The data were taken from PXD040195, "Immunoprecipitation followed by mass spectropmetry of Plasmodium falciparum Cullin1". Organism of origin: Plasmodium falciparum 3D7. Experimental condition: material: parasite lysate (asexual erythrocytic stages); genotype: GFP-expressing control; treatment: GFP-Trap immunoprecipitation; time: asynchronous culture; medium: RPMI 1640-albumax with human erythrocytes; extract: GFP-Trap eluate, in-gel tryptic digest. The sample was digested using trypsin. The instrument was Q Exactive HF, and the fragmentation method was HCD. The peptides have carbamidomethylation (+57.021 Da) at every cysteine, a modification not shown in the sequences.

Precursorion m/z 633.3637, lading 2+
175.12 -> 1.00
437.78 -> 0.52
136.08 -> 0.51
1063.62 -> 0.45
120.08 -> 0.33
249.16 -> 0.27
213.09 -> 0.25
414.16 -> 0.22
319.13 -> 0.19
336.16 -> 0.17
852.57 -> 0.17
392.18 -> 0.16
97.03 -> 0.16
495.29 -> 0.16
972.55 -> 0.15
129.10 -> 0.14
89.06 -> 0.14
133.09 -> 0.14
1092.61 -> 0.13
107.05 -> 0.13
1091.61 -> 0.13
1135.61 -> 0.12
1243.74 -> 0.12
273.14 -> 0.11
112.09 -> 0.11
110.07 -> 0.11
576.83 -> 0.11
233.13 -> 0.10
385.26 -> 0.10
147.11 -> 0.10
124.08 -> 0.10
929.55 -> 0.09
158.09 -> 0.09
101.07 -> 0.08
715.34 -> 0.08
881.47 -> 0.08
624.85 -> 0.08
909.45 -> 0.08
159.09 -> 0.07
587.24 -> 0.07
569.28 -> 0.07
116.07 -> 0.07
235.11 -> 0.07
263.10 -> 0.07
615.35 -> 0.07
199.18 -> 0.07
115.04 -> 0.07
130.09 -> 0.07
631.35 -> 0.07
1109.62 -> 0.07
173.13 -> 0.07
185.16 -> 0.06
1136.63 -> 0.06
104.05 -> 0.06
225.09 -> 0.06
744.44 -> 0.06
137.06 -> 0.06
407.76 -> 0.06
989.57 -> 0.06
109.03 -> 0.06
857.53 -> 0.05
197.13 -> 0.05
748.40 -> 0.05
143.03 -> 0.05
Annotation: 175.12: y1, 385.26: y3, 852.57: y7, 989.57: y8, 495.29: y8^2+, 576.83: y9^2+, 414.16: b3, 881.47: b7, 1091.61: b9, 158.09: y1-17, 972.55: y8-17, 1135.61: y9-17, 249.16: a2, 1063.62: a9, 624.85: precursor-17^2+, 101.07: Imm-Q, 112.09: Imm-R-17, 136.08: Imm-Y, 1092.61: b9 M+1
Potential peptides:
- IYDLILQPIR, carrying a sodium ion in place of a proton (+21.982 Da) at an undetermined site 90%
Protein: Acyl-CoA synthetase (PF3D7_1238800, Q8I535); Residues: 504-513